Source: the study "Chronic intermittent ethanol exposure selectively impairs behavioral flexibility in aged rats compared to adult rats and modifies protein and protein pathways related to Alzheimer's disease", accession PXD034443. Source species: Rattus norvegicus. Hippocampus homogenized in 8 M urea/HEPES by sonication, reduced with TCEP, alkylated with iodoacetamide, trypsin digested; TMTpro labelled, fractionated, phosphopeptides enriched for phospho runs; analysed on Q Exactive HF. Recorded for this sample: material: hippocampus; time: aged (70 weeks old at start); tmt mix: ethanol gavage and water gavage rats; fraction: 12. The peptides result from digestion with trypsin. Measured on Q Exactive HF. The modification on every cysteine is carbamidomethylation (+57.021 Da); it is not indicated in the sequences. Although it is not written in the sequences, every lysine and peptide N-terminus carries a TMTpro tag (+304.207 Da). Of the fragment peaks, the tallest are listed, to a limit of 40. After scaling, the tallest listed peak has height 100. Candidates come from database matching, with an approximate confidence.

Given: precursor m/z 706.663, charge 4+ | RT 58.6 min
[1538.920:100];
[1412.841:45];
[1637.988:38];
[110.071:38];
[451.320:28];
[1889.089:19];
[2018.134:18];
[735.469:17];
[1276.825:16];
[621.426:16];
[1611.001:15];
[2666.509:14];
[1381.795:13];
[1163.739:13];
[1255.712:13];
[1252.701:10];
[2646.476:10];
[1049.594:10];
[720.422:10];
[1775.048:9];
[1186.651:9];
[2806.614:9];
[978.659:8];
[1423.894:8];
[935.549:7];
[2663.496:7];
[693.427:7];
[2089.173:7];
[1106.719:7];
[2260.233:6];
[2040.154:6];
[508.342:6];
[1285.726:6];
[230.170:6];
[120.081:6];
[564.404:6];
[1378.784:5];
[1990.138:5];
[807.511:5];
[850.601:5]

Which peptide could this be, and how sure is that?
KIQQGLFDVHNEANGIK
Probability: 0.99

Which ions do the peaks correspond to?
Imm-H (110.071), Imm-F (120.081), y1 (451.320), y2 (564.404), y3 (621.426), y4 (735.469), b2 (850.601), y6 (935.549), b3 (978.659), y7 (1049.594), b4 (1106.719), b5 (1163.739), y8 (1186.651), b6 (1276.825), y9 (1285.726), b7 (1423.894), b8 (1538.920), b9 (1637.988), b10 (1775.048), b11 (1889.089), a12 (1990.138), b12 (2018.134), b13 (2089.173), b15 (2260.233)